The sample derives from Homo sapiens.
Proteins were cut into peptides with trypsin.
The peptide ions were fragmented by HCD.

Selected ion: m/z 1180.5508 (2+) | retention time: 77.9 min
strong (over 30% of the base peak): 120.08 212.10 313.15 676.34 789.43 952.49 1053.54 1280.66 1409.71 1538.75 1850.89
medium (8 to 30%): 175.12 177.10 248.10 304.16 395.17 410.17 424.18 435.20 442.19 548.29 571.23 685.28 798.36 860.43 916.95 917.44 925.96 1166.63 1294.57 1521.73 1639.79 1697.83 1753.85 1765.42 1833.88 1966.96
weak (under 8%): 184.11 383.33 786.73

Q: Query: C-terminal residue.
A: Arginine, written R.

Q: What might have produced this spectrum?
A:
- (+43.01)-GFFDPNTEENLTYLQLMER (confident)

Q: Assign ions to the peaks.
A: 120.08 imm(F); 175.12 y1; 184.11 internal PN-CO; 212.10 internal PN; 248.10 b2; 304.16 y2; 313.15 internal PNT; 395.17 b3; 410.17 internal FFD; 435.20 y3; 442.19 internal PNTE; 548.29 y4; 571.23 internal PNTEE; 676.34 y5; 685.28 internal PNTEEN; 789.43 y6; 916.95 y15-H2O 2+; 917.44 y15-NH3 2+; 925.96 y15 2+; 952.49 y7; 1053.54 y8; 1166.63 y9; 1280.66 y10; 1409.71 y11; 1521.73 y12-NH3; 1538.75 y12; 1639.79 y13; 1753.85 y14; 1833.88 y15-NH3; 1850.89 y15

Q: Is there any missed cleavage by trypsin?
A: Missed cleavages: none.

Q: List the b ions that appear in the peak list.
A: b2 and b3.